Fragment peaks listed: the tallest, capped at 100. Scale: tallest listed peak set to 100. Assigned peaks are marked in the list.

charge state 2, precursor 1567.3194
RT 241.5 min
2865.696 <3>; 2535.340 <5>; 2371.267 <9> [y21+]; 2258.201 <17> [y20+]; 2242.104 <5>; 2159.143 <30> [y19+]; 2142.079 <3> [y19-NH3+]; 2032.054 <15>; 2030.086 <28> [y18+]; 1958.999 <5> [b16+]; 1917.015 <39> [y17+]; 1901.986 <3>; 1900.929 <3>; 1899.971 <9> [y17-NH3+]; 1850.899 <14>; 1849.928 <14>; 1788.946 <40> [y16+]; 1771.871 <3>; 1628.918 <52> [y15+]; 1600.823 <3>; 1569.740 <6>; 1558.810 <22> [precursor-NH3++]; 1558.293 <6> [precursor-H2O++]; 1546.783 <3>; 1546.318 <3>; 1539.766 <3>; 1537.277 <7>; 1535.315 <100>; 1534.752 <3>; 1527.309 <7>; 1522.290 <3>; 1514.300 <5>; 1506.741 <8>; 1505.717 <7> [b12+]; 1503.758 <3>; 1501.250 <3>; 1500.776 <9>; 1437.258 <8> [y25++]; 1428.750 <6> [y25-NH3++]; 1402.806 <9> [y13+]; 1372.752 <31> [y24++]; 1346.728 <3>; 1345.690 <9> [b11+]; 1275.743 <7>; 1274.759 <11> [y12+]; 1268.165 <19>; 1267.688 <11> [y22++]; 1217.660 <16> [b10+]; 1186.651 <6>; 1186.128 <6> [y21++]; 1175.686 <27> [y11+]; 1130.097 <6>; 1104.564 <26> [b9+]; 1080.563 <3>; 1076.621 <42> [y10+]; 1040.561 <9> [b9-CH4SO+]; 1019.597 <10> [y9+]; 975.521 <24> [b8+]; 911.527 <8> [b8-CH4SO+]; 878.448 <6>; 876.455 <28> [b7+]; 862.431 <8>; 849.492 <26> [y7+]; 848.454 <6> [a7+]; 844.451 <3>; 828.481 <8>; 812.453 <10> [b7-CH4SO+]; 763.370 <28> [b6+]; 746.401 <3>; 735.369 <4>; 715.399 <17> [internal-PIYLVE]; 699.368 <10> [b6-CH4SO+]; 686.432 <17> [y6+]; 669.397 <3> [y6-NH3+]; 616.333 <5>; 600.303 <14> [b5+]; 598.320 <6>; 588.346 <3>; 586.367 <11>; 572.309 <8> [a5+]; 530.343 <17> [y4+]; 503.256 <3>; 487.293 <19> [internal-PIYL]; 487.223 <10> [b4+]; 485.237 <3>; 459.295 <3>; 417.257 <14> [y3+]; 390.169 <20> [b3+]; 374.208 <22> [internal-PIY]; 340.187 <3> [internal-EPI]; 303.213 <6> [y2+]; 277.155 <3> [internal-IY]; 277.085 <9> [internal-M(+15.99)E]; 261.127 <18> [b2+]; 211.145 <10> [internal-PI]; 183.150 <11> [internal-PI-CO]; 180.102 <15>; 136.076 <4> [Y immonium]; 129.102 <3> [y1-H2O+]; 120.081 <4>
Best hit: LM(+15.99)EPIYLVEIQC(+57.02)PEQVVGGIYGVLNRK
ID confidence: very high, 99%
Mods: oxidation on M2 and carbamidomethylation on C12
Monoisotopic mass: 3132.6352 Da
Explained intensity: 70%
Protein match: Elongation factor 2 (EEF2, P13639)
Protein's organism: Homo sapiens
Order not fixed by the main ion series: L1-M2, P13-E14, G19-I20, G22-V23, R26-K27

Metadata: Source organism: Homo sapiens. The sample: material: cells; extract: HLA class I bound peptides (immunoprecipitation); fraction: SCX fraction 3. The spectra were recorded with HCD fragmentation.